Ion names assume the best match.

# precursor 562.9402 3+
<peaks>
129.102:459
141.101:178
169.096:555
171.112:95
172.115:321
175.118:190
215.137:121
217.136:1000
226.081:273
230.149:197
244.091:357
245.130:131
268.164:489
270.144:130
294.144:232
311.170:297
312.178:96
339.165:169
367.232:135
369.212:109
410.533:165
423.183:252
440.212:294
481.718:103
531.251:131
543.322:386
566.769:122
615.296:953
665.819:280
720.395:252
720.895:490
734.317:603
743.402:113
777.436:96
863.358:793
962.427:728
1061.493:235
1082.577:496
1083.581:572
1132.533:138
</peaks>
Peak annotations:
| m/z | ion |
|---|---|
| 175.118 | y_1 +R |
| 312.178 | y_2 +H |
| 734.317 | y_6 |
| 863.358 | y_7 +E |
| 962.427 | y_8 +V |
| 481.718 | y_8^2+ |
| 1061.493 | y_9 +V |
| 531.251 | y_9^2+ |
| 1132.533 | y_10 +A |
| 566.769 | y_10^2+ |
| 615.296 | y_11^2+ +P |
| 665.819 | y_12^2+ +T |
| 244.091 | b_2 +E[+57.0215]G |
| 423.183 | y_7-H2O^2+ |
| 226.081 | b_2-H2O |
| 339.165 | b_3-H2O |
| 440.212 | b_4-H2O |
| 141.101 | internal PA-CO |
| 169.096 | internal PA |
| 171.112 | internal GI |
| 215.137 | internal IT |
| 268.164 | internal PAV |
| 270.144 | internal TPA |
| 367.232 | internal PAVV |
| 369.212 | internal GITP |
Peptide call: E[+57.0215]GITPAVVEGDSYHR, possible; else [+57.0215]-EGITPAVVEGDSYHR, unlikely
These differ only in where the modification sits.

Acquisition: The sample: organism: Synechococcus; treatment: cyanophage infection. Cleaved with trypsin. MS/MS on Q Exactive, fragmentation by HCD.